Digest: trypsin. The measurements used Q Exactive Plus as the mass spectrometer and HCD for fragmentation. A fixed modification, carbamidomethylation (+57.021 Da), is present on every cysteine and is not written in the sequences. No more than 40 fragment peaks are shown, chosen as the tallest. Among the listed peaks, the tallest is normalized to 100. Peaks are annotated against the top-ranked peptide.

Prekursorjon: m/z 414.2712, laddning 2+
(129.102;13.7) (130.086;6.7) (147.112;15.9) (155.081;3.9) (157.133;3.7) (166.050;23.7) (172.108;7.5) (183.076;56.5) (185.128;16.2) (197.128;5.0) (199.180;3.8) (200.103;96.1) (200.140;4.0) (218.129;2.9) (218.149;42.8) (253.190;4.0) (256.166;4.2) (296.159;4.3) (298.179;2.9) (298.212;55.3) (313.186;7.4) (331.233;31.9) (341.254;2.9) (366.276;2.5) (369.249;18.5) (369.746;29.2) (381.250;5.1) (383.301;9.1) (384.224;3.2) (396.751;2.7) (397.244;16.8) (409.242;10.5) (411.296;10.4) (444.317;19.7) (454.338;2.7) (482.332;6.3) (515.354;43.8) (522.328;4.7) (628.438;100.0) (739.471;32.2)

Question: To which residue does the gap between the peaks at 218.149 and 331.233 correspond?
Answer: The observed gap, 113.084, agrees with the residue mass of leucine or isoleucine (L/I), 113.084.

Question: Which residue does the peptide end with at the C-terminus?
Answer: Lysine (K)

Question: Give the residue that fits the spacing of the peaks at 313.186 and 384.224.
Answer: Subtraction gives 71.038, which matches the residue mass of alanine (A) (71.037).

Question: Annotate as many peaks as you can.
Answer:
147.112  y1
218.149  y2
331.233  y3
444.317  y4
515.354  y5
628.438  y6
200.103  b2
313.186  b3
384.224  b4
129.102  y1-H2O
130.086  y1-NH3
200.140  y2-H2O
739.471  y7-NH3
183.076  b2-NH3
296.159  b3-NH3
172.108  a2
157.133  int LA-CO
185.128  int LA
298.212  int LAL
369.249  int ALIA
411.296  int LALI

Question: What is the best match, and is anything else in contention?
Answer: AQLALIAK
Probability: 99%

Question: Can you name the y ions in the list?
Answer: y1, y2, y3, y4, y5 and y6.

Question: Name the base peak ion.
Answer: For m/z 628.438, the assignment is y6: the last 6 residues (LALIAK), charge 1+.